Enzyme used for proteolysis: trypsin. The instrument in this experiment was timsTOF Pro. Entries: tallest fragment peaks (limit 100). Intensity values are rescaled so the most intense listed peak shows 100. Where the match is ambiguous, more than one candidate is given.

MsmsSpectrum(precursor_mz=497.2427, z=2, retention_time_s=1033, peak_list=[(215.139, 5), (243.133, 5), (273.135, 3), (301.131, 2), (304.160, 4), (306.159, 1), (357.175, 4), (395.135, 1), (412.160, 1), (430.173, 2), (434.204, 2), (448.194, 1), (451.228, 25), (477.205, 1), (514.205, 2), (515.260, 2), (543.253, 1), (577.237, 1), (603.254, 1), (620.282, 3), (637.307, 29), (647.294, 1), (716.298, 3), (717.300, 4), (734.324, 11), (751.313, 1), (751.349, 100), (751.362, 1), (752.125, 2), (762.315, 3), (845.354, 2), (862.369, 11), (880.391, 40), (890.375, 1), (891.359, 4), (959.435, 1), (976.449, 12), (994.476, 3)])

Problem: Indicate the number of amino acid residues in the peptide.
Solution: Peptide length = 7 residues.

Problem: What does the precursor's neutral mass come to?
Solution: 992.471 Da. Working: subtract the proton mass 1.00728 from the m/z, then multiply by 2.

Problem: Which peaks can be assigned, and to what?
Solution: a2 215.14; b2 243.13; int NW-CO 273.14; int NW 301.13; y2 304.16; b3 357.18; int ENW-H2O 412.16; int ENW 430.17; y3-NH3 434.20; int NWF 448.19; y3 451.23; a4 515.26; b4 543.25; int ENWF 577.24; y4-NH3 620.28; y4 637.31; y5-NH3 734.32; y5 751.35; y6 880.39

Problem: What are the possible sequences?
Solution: LENWFER, probability 99%

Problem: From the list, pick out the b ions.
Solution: b2, b3 and b4.

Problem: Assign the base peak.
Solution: The ion y5 gives the peak at m/z 751.349; it corresponds to the last 5 residues (NWFER), charge 1+.